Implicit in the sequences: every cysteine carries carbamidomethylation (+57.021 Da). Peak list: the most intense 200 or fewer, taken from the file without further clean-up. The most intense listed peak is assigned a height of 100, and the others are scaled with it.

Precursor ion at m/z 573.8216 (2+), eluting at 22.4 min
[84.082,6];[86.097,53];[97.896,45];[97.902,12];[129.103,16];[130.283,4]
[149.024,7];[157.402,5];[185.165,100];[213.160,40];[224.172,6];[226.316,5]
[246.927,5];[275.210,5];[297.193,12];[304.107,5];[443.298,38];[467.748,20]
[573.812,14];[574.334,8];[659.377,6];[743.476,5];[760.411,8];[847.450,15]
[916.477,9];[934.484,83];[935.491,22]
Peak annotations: 275.210 -> y2, 443.298 -> y4, 659.377 -> y6, 760.411 -> y7, 847.450 -> y8, 934.484 -> y9, 467.748 -> y9^2, 213.160 -> b2, 129.103 -> y1-H2O, 916.477 -> y9-H2O, 185.165 -> a2, 297.193 -> internal PAK, 84.082 -> immonium K-NH3, 86.097 -> immonium L/I, 935.491 -> y9 13C
Candidate sequences:
1. LVSSTTDPAKK (prob. 99%)
Molecular formula: C49H87N13O18 | Theoretical neutral mass: 1145.6292 Da | Bonds covered: 6 of 10 | Order not fixed by the main ion series: L1-V2, T6-D7, P8-A9

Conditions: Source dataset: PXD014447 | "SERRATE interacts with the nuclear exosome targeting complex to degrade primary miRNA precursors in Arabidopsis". The biological material was derived from Arabidopsis thaliana. Proteins were cut into peptides with trypsin. Note that the instrument was Q Exactive.